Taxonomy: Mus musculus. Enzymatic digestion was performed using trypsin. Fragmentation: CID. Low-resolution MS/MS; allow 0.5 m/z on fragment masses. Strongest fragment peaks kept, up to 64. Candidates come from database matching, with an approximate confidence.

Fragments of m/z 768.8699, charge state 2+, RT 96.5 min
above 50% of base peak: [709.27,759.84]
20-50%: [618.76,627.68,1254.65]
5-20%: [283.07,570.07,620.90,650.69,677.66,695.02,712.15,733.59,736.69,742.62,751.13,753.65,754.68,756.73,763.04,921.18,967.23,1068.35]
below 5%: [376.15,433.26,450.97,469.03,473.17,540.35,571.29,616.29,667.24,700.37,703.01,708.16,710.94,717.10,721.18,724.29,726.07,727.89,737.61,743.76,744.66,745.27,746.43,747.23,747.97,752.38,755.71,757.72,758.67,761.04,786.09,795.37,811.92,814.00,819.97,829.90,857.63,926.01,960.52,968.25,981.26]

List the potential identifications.
(+229.16)-SNANFGFTWYT
Match confidence: firm

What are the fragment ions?
283.07 (y2), 469.03 (y3), 570.07 (y4), 717.10 (y5), 921.18 (y7), 616.29 (b4), 967.23 (b7), 1068.35 (b8), 1254.65 (b9), 450.97 (y3-H2O), 745.27 (b5-H2O), 759.84 (prec-H2O++), 968.25 (b7 M+1)

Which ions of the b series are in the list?
b4, b7, b8 and b9.

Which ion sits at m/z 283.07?
The peak at m/z 283.07 is the ion y2, which here means the last 2 residues (YT), charge 1+.

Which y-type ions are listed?
y2, y3, y4, y5 and y7.

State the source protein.
NADH dehydrogenase [ubiquinone] 1 alpha subcomplex subunit 13 (Ndufa13, Q9ERS2), residues 134 to 144.